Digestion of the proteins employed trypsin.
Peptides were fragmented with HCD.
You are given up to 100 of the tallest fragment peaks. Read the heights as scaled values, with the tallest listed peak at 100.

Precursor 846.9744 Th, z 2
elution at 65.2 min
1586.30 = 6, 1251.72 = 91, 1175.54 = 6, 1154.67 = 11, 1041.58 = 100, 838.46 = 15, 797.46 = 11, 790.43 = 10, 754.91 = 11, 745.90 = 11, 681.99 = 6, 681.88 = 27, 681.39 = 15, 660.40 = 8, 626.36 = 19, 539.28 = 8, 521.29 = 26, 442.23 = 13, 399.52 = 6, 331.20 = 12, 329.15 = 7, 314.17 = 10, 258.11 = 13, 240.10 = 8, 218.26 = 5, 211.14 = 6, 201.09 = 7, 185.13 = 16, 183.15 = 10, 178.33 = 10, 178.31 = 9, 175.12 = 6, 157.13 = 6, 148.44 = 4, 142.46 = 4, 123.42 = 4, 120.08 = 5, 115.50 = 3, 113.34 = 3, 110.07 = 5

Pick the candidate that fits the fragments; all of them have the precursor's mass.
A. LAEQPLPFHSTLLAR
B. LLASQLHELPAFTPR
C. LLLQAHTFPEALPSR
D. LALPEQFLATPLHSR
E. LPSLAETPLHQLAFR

Selected: A, LAEQPLPFHSTLLAR.

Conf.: 99%
Ion assignments: 110.07: imm(H), 120.08: imm(F), 157.13: a2, 175.12: y1, 183.15: internal-PL-CO, 185.13: b2, 201.09: internal-AE, 211.14: internal-PL, 240.10: internal-EQ-H2O, 258.11: internal-EQ, 314.17: b3, 329.15: internal-AEQ, 442.23: b4, 521.29: y9++, 539.28: b5, 626.36: y11++, 660.40: y6, 681.39: y12-H2O++, 681.88: y12-NH3++, 745.90: y13-H2O++, 754.91: y13++, 790.43: y14++, 797.46: y7, 838.46: precursor-NH3++, 1041.58: y9, 1154.67: y10, 1251.72: y11